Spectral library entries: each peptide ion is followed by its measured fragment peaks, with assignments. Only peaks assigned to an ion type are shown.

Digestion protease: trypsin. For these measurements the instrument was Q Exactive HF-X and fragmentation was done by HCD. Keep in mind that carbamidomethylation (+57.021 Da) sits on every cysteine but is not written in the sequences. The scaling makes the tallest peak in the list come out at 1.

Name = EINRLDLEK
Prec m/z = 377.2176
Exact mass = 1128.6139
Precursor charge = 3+
# mz;Int.;Annotation
147.115;1.00;y1+
129.104;0.46;y1-H2O+
130.088;0.37;y1-NH3+
495.275;0.32;b4-H2O+
444.258;0.29;y7++
258.148;0.24;y2-H2O+
389.245;0.17;y3+
276.159;0.16;y2+
215.142;0.16;a2+
504.274;0.15;y4+
112.089;0.15;immonium R-NH3
499.269;0.15;int NRLD
339.171;0.14;b3-H2O+
248.141;0.12;b4-H2O++
387.234;0.11;y6++
102.057;0.10;a1+
225.126;0.09;b2-H2O+
741.401;0.09;b6+
385.223;0.07;int RLD
$$$$
Conf.: 99%